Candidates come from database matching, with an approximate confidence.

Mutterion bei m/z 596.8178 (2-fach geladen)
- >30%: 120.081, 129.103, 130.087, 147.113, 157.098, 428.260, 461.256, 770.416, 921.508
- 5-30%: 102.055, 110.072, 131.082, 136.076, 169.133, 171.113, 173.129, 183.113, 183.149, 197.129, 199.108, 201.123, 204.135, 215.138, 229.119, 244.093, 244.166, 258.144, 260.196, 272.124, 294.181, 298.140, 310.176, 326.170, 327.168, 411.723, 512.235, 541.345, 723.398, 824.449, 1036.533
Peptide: (carb)-LDPTQTSFLK
Certainty: 0.99
Not ruled out: none
Modifications: carbamylation on the N-terminus
Precursor error: +6.3 ppm
Bond coverage: 6 of 9
From protein: Protein NDRG2 (NDRG2, Q9UN36)
Organism: Homo sapiens
Matched peaks:
- 129.103: a1
- 461.256: y8²⁺
- 147.113: y1
- 157.098: b1
- 120.081: immonium F
- 921.508: y8
- 130.087: y1-NH3
- 824.449: y7
- 723.398: y6
- 171.113: int. PT-CO
- 260.196: y2
- 327.168: int. PTQ
- 1036.533: y9
- 199.108: int. PT
- 272.124: b2

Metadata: Organism: Homo sapiens. Conditions of this sample: method: Q Exactive, LC-MS/MS. The digest was prepared with trypsin. Fragmentation | HCD.